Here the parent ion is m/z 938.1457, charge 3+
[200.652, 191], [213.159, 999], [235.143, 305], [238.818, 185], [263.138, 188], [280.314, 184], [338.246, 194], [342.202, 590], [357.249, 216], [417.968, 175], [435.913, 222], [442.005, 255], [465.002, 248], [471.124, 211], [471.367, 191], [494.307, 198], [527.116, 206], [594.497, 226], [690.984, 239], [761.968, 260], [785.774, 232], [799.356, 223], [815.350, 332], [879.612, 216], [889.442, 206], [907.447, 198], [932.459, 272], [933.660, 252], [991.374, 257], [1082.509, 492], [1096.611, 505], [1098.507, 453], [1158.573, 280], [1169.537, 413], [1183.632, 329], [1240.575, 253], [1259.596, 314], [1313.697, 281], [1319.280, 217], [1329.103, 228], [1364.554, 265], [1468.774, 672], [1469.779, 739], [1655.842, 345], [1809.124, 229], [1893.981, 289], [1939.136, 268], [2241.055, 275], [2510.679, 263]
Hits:
1. VLEVGGYSNPAAWGVESPYVGSVHPLK (high, 90%)
Modifications: none
Mass error: -2.8 ppm
From protein: Uncharacterized LOC115578787 (LOC115578787, A0A671VS94)
Location: 1945-1971
Residues whose order the peaks leave open: V1-L2, V4-N9, P10-A12, G14-S17, P18-V23, P25-K27
Assignments:
213.159	b2
1469.779	y14 isotope
1468.774	y14
342.202	b3
1096.611	y10
1893.981	y18
1158.573	b12
357.249	y3
494.307	y4

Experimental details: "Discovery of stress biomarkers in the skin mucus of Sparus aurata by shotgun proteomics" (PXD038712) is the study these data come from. The sample under study is from Sparus aurata. Experimental condition: material: skin mucus; treatment: hypoxia. Protease: trypsin. Instrument | Q Exactive.